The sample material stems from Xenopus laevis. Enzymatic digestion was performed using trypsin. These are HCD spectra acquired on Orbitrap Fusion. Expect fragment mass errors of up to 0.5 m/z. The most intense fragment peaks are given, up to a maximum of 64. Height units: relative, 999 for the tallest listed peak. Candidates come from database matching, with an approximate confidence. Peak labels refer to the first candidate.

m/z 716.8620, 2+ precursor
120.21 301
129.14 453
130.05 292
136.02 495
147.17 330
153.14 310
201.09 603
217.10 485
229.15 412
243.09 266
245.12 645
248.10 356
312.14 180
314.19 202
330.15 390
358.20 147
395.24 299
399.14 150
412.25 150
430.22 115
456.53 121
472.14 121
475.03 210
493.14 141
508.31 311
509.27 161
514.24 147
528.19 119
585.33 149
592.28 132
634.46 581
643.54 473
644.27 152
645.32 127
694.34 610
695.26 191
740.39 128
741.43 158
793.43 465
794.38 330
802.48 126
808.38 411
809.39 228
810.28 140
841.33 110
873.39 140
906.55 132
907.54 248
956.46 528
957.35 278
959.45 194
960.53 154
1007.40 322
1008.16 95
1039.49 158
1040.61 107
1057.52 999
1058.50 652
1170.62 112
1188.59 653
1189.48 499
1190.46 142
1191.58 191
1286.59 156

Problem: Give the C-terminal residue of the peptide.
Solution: K = lysine.

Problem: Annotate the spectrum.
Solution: 129.14 y1-18, 136.02 Imm-Y, 147.17 y1, 217.10 a2, 245.12 b2, 248.10 y2, 358.20 b3-18, 395.24 y3, 508.31 y4, 643.54 y11^2, 694.34 y6, 695.26 y6 M+1, 793.43 y7, 956.46 y8, 957.35 y8 M+1, 1039.49 y9-18, 1040.61 y9-18 M+1, 1057.52 y9, 1058.50 y9 M+1, 1170.62 y10-18, 1188.59 y10, 1189.48 y10 M+1, 1286.59 b11

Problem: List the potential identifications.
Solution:
1. FPMTYVGELFTK	0.99